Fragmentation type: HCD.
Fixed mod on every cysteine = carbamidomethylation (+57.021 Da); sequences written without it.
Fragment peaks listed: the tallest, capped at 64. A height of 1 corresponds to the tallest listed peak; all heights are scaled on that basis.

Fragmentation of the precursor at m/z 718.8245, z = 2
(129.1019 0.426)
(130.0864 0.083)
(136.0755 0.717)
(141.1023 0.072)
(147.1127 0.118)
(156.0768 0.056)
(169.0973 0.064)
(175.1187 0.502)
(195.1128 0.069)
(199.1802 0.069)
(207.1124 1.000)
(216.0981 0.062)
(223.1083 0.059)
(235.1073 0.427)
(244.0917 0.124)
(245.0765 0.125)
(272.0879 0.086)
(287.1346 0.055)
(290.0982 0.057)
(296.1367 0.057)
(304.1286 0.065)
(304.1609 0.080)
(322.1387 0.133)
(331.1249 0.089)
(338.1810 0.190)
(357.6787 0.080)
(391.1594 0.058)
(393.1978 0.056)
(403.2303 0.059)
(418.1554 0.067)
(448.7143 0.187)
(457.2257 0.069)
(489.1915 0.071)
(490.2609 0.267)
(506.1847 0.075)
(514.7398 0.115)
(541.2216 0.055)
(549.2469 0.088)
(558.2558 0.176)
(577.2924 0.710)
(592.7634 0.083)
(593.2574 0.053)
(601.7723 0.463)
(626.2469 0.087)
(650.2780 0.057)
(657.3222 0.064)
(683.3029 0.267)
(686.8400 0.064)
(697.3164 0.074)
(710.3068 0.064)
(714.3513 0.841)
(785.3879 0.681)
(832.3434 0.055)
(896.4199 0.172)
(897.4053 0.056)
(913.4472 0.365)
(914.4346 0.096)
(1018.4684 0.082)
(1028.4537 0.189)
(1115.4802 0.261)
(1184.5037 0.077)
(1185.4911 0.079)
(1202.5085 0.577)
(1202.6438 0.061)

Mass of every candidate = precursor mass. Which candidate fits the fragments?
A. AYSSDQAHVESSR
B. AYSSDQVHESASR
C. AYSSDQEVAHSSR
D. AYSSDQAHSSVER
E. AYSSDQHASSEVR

Which one? D, AYSSDQAHSSVER. b and y ions matched in the spectrum: 14 for A, 11 for B, 11 for C, 17 for D and 14 for E.

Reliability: very strong, 99%
Assignments:
ion	m/z
y1	175.1187
y2	304.1609
y3	403.2303
y4	490.2609
y5	577.2924
y6	714.3513
y6²⁺	357.6787
y7	785.3879
y7²⁺	393.1978
y8	913.4472
y8²⁺	457.2257
y9²⁺	514.7398
y10²⁺	558.2558
y11²⁺	601.7723
y12²⁺	683.3029
b2	235.1073
b3	322.1387
y2-NH3	287.1346
y8-NH3	896.4199
y8-NH3²⁺	448.7143
y10-H2O²⁺	549.2469
y11-H2O²⁺	592.7634
y11-NH3²⁺	593.2574
b3-H2O	304.1286
b4-H2O	391.1594
b5-H2O	506.1847
b11-H2O	1115.4802
a2	207.1124
parent-NH3²⁺	710.3068
internal-DQ-CO	216.0981
internal-DQ	244.0917
internal-SSD-H2O	272.0879
internal-SSD	290.0982
internal-AHS	296.1367
internal-SDQ	331.1249
internal-SSDQ	418.1554
imm(Y)	136.0755